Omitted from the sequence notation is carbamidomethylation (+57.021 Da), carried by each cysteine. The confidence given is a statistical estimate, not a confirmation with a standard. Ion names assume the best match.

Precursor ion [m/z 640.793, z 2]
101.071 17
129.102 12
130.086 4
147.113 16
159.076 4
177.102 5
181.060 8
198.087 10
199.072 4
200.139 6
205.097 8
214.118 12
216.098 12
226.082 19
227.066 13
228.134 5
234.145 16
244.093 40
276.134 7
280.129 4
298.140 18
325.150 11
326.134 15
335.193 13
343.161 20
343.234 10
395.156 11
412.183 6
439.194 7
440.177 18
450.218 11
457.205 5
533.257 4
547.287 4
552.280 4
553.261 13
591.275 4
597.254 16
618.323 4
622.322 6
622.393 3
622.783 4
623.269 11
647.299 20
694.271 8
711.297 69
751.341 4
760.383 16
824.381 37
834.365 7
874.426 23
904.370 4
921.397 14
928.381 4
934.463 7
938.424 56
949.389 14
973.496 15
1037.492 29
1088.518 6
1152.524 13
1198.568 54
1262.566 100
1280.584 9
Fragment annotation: [(101.071, "a1"), (129.102, "y1-H2O"), (130.086, "y1-NH3"), (147.113, "y1"), (200.139, "internal-NL-CO"), (214.118, "internal-VN"), (216.098, "a2"), (226.082, "b2-H2O"), (227.066, "b2-NH3"), (228.134, "internal-NL"), (234.145, "y2"), (244.093, "b2"), (325.150, "b3-H2O"), (326.134, "b3-NH3"), (335.193, "y3"), (343.161, "b3"), (439.194, "b4-H2O"), (440.177, "b4-NH3"), (450.218, "y4"), (457.205, "b4"), (533.257, "y5-CH4SO"), (552.280, "b5-H2O"), (553.261, "b5-NH3"), (597.254, "y5"), (647.299, "y6-CH4SO"), (694.271, "y6-NH3"), (711.297, "y6"), (760.383, "y7-CH4SO"), (824.381, "y7"), (874.426, "y8-CH4SO"), (921.397, "y8-NH3"), (928.381, "b8-H2O"), (938.424, "y8"), (973.496, "y9-CH4SO"), (1037.492, "y9"), (1088.518, "y10-CH4SO"), (1152.524, "y10"), (1280.584, "precursor")]
Suggested sequence: QDVNLNM[+15.9949]DTSK (0.99)
PTMs: oxidation on M7
Elemental formula: C50H85N15O22S
Calculated monoisotopic mass: 1279.5714 Da
Backbone bonds with an ion: 10 of 10
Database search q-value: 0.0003
Residues the ladder does not order: none

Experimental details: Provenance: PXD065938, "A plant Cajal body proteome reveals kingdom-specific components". The sample was prepared from Nicotiana benthamiana. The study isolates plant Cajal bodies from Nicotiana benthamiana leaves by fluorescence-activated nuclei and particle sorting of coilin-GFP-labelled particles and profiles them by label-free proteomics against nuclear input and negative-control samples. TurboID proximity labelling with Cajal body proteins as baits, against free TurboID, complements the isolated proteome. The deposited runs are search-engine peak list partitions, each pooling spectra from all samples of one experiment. Recorded for this sample: material: leaf nuclear fractions and isolated Cajal bodies; extract: fluorescence-activated sorted nuclei and particles, crosslink reversed; method: label-free, Orbitrap Exploris 480, top20 HCD; pooled peak list. Enzyme: trypsin. These are deconvoluted peaks, so an ion of higher charge, the precursor included, can appear at its 1+ m/z.